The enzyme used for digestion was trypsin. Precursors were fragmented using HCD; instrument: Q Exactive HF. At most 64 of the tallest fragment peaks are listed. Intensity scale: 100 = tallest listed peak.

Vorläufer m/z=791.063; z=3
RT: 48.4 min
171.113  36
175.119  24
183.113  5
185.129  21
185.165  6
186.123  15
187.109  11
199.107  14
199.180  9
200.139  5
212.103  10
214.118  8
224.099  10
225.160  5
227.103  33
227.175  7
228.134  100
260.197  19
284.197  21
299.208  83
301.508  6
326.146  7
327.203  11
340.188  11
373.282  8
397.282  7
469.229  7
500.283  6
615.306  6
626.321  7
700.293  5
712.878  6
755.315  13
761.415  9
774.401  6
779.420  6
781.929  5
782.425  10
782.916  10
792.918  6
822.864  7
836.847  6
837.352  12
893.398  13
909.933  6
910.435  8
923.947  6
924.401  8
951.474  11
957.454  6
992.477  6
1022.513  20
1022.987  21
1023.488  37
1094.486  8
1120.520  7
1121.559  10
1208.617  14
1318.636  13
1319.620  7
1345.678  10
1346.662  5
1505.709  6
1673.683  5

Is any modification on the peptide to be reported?
Yes - carbamidomethylation on C10.

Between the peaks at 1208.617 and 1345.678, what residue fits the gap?
They sit 137.061 apart, and that matches histidine (H) (residue mass 137.059).

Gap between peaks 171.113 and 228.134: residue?
Gap: 57.021 | Match: glycine (G) | Residue mass: 57.021

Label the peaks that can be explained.
260.20 y2
373.28 y3
951.47 y8
1022.51 y9
1208.62 y11
1345.68 y12
1505.71 y13
909.93 y16++
1022.99 y18++
171.11 b2
228.13 b3
327.20 b4
761.42 y6-H2O
200.14 a3
299.21 a4
214.12 internal-GGV
340.19 internal-PEI
469.23 internal-PEIE
700.29 internal-PEIEAC[+57.0215]
910.44 y16++ M+1
1023.49 y18++ M+1

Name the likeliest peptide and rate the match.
{"LGGVPEIEAC[+57.0215]HSVAGDENYILK": "near certain"}

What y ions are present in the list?
y2, y3, y8, y9, y11, y12, y13, y16 and y18.

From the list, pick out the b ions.
b2, b3 and b4.

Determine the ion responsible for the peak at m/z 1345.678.
You are looking at y12 at m/z 1345.678, which corresponds to the last 12 residues (HSVAGDENYILK), charge 1+.